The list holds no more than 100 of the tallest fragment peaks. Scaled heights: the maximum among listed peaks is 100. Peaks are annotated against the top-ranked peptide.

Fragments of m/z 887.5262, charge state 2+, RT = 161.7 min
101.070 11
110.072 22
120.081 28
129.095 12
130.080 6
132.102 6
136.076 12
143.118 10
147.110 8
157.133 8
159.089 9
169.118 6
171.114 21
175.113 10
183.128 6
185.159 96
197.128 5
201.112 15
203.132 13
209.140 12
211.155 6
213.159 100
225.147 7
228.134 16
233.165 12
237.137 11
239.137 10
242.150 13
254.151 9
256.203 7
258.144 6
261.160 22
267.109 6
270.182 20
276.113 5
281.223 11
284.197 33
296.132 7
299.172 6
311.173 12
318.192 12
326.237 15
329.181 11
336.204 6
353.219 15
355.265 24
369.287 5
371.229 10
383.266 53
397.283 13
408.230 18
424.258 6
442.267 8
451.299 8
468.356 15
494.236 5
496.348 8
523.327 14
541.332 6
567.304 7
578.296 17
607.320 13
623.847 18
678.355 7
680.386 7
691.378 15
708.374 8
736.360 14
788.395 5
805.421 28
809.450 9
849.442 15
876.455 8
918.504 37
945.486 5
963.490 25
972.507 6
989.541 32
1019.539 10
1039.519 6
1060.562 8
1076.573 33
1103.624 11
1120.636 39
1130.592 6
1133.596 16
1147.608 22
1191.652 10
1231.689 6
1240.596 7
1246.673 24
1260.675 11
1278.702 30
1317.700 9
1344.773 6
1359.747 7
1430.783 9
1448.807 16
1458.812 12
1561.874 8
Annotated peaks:
213.159,b2
383.266,b4
1120.636,y10
284.197,internal LGI
1278.702,y12
110.072,immonium H
270.182,internal VLG
578.296,internal PLTHE
1448.807,y14
468.356,a5
691.378,internal PLTHEL
1458.812,b14
1103.624,y10-17
1260.675,y12-18
329.181,internal GISA
371.229,internal LGIS
1191.652,y11
1430.783,y14-18
809.450,y7
1561.874,y15
496.348,b5
132.102,y1
258.144,internal GIS
1231.689,b12
299.172,internal NLA
1344.773,b13
494.236,internal HELN
Rank 1: LVLGISAPLTHELNLAI
Posterior probability: 0.99
Close rivals: -
Modifications: none; Intensity explained: 34%; Bond coverage: 11 of 16; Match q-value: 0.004; From protein: Uncharacterized protein (SIIL, A0A8V0Y3X9); Location: 743-759; Precursor neutral mass: 1773.038 Da; Order taken from the database: L1-V2, P8-T10, H11-E12, L15-A16

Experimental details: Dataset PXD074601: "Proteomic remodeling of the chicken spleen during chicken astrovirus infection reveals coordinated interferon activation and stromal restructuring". The sample was taken from Gallus gallus. Experimental condition: strain: specific-pathogen-free White Leghorn; material: spleen; time: 4 days post-infection. The digestion used trypsin. The instrument in this experiment was Q Exactive.